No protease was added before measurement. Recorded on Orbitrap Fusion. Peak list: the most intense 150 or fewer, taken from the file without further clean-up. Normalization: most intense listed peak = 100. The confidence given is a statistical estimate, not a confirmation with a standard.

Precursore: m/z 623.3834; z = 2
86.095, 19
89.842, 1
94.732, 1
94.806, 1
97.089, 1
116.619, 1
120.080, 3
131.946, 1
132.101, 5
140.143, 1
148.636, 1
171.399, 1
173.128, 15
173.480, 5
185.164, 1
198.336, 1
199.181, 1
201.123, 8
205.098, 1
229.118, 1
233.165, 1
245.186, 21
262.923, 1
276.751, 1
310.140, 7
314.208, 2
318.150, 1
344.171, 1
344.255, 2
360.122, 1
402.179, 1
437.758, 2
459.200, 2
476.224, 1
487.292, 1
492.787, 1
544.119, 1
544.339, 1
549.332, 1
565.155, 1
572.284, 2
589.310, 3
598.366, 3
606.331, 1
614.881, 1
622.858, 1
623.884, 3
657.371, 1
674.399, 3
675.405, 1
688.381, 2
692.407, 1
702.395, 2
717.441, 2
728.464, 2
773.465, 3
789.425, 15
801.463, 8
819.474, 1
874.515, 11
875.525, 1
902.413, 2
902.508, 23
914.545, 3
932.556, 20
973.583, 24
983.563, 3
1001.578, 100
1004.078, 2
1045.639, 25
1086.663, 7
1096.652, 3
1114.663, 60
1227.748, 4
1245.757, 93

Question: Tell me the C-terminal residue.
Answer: Residue: leucine or isoleucine (L/I).

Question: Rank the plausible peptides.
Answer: SLLGFRDLVLL (99%)

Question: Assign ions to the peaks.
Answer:
1001.58	b9
1245.76	prec
1114.66	b10
1045.64	y9
973.58	a9
902.51	b8
245.19	y2
932.56	y8
86.10	L/I immonium
789.43	b7
173.13	a2
874.52	a8
201.12	b2
1086.66	a10
132.10	y1
674.40	b6
1096.65	b10-H2O
914.55	y8-H2O
120.08	F immonium
983.56	b9-H2O
314.21	b3
344.26	y3
728.46	y6
875.53	a8 isotope
476.22	GFRD internal
657.37	b6-NH3
229.12	DL internal
205.10	GF internal
675.41	b6 isotope

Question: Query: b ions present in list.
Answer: b2, b3, b6, b7, b8, b9 and b10.